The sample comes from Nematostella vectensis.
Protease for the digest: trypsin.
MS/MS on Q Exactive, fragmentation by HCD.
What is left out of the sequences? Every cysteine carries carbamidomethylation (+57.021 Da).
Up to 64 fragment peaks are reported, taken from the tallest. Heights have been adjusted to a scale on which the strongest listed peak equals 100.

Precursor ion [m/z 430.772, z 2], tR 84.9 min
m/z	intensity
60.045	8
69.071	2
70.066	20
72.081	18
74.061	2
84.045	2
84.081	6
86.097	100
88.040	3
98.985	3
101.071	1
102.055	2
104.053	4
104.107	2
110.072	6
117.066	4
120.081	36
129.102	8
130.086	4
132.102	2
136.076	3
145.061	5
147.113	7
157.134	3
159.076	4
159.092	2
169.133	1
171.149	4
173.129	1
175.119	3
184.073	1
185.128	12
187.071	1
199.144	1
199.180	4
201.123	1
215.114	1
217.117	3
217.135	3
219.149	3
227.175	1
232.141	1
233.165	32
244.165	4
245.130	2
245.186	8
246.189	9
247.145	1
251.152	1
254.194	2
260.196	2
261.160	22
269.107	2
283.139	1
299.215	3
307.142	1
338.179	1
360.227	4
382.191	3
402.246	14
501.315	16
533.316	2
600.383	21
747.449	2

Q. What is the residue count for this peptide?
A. The peptide is 8 residues long.

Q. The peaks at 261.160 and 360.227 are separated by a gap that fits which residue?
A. Measured gap 99.067 versus residue mass 99.068: a match to valine (V).

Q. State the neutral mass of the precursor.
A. 859.529 Da = 2 × (m/z − 1.00728).

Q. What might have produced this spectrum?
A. LFVVGLGR (99%)

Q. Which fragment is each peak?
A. {"y(1) +R": 175.119, "y(2) +G": 232.141, "y(4) +GL": 402.246, "y(5) +V": 501.315, "y(6) +V": 600.383, "y(7) +F": 747.449, "b(2) +LF": 261.160, "b(3) +V": 360.227, "y(2)-NH3": 215.114, "a(2)": 233.165, "int. VV-CO": 171.149, "int. VV": 199.144, "int. FV-CO": 219.149, "int. FV": 247.145, "immonium V": 72.081, "immonium L/I": 86.097, "immonium F": 120.081}

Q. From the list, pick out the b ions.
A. b2 and b3.

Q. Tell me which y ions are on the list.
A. y1, y2, y4, y5, y6 and y7.

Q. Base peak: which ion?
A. Peak m/z 86.097 -> immonium L/I: the immonium ion of leucine or isoleucine.

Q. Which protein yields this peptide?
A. VWFA domain-containing protein (NEMVEDRAFT_v1g238863, A7RK44), residues 173 to 180.